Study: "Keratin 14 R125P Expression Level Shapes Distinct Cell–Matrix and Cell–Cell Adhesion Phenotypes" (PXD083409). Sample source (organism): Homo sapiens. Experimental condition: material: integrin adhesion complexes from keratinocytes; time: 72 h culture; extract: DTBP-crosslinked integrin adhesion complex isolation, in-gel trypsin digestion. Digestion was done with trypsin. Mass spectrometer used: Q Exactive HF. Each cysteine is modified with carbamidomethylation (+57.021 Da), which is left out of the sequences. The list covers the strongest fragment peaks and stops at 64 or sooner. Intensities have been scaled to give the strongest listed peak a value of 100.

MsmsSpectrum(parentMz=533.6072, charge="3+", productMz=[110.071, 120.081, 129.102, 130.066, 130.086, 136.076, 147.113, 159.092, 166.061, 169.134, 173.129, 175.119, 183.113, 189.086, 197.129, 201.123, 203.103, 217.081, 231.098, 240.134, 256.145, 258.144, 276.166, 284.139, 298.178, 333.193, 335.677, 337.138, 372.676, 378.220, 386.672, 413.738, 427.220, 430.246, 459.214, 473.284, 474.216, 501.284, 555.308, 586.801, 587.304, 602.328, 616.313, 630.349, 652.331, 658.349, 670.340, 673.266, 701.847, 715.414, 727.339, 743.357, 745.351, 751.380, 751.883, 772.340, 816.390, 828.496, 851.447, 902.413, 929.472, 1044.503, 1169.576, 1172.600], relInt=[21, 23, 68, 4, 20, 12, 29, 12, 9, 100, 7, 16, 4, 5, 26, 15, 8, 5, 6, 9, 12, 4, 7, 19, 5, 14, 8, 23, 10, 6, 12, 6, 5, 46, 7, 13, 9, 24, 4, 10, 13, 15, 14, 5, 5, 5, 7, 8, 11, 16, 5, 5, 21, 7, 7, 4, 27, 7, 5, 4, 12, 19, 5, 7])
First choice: PVTEKDLAEDAPWK (firm, 99%)
PTMs: none; Matched intensity: 70%; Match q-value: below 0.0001; From protein: Filamin-B (FLNB, O75369); Order taken from the database: none
Peak labels:
129.102,y1-H2O
130.086,y1-NH3
147.113,y1
159.092,imm. W
169.134,a2
173.129,int VT-CO
183.113,int VT-H2O
197.129,b2
201.123,int VT
203.103,int TE-CO
231.098,int TE
240.134,int EK-H2O
256.145,int PW-CO
258.144,int EK
284.139,int PW
298.178,b3
333.193,y2
335.677,b6++
427.220,b4
430.246,y3
501.284,y4
555.308,b5
586.801,y10++
587.304,y10++ 13C
616.313,y5
652.331,b6-H2O
670.340,b6
701.847,y12++
727.339,y6-H2O
745.351,y6
751.380,y13++
751.883,y13++ 13C
816.390,y7
929.472,y8
1044.503,y9
1169.576,b11
1172.600,y10